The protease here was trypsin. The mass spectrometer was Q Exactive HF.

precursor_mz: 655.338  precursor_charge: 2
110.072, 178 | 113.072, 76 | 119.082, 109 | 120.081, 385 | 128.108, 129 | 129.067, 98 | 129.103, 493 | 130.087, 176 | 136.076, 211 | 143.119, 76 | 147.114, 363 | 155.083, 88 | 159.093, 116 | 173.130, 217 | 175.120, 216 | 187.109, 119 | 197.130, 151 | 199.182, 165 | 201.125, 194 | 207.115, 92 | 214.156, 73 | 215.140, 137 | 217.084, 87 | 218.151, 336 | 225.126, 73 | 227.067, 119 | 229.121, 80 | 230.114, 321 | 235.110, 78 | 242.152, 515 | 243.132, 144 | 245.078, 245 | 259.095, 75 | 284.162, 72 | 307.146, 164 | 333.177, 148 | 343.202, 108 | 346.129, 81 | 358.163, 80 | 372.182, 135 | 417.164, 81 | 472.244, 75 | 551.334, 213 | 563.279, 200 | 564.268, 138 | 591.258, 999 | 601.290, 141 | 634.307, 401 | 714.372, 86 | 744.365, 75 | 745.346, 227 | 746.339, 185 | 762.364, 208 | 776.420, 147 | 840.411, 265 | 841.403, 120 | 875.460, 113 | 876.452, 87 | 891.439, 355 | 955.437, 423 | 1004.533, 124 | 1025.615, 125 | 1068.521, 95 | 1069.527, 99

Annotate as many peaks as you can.
147.114 y1 +K, 840.411 y6, 955.437 y7 +D, 1068.521 y8 +I, 129.067 b2 +AG, 242.152 b3 +L, 129.103 y1-H2O, 130.087 y1-NH3, 891.439 y7-CH4SO, 214.156 a3, 120.081 immonium F, 159.093 immonium W, 1069.527 y8 13C

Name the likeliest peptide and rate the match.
{"AGLIDWNM[Oxidation]FVK": "99%"}

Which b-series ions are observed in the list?
b2 and b3.

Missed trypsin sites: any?
The peptide contains none.

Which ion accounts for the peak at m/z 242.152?
Assignment for m/z 242.152: b3, i.e. the first 3 residues (AGL), charge 1+.

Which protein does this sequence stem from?
Periplakin (PPL, O60437), residues 1677 to 1687.